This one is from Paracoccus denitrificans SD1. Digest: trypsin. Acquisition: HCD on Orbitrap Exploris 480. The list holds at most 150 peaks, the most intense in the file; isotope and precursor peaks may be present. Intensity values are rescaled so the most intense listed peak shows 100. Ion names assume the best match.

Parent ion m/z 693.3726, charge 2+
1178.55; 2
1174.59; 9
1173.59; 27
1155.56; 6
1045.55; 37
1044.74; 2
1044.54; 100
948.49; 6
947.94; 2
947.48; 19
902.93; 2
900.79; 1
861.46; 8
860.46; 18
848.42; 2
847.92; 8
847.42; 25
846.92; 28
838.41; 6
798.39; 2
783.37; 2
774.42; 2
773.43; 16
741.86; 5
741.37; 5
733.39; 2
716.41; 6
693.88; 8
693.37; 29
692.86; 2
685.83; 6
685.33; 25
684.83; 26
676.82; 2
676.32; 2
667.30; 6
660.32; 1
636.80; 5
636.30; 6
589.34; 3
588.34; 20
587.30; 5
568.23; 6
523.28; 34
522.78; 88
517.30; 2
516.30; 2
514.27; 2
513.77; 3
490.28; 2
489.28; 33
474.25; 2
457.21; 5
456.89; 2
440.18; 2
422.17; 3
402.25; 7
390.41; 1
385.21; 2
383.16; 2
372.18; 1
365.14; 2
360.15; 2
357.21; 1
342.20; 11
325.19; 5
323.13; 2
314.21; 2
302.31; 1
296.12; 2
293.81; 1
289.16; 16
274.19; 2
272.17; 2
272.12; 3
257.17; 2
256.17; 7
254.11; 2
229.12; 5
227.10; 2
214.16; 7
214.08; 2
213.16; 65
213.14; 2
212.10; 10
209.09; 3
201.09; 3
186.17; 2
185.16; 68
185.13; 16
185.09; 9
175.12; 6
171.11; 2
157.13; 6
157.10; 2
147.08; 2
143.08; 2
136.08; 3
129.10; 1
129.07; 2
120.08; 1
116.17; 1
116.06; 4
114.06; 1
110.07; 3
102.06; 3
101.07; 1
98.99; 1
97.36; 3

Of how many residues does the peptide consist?
The peptide has 14 residues.

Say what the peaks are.
y1 175.12, y3 289.16, y4 402.25, y5 489.28, y6 588.34, y7 716.41, y8 773.43, y9 860.46, y10++ 474.25, y11 1044.54, y11++ 522.78, y12 1173.59, y12++ 587.30, b2 213.16, b3 342.20, y11-H2O++ 513.77, a2 185.16, a3 314.21, precursor++ 693.37, internal PS-CO 157.10, internal LG 171.11, internal PS 185.09, internal EP-H2O 209.09, internal EP 227.10, internal VE 229.12, internal PSS-H2O 254.11, internal PSS 272.12, internal VSLG 357.21, internal SSGQ 360.15, internal PSSGQ 457.21, Q immonium 101.07, E immonium 102.06, a2 13C 186.17, b2 13C 214.16, y5 13C 490.28, y11-H2O++ 13C 514.27, y11++ 13C 523.28, y6 13C 589.34, precursor++ 13C 693.88, y9 13C 861.46, y11 13C 1045.55, y12 13C 1174.59

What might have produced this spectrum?
LVEPSSGQVSLGGR (almost certain, 99%)

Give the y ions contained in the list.
y1, y3, y4, y5, y6, y7, y8, y9, y10, y11 and y12.

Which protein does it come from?
Glutathione import ATP-binding protein GsiA (Pden_0609, A1AZM7), residues 363 to 376.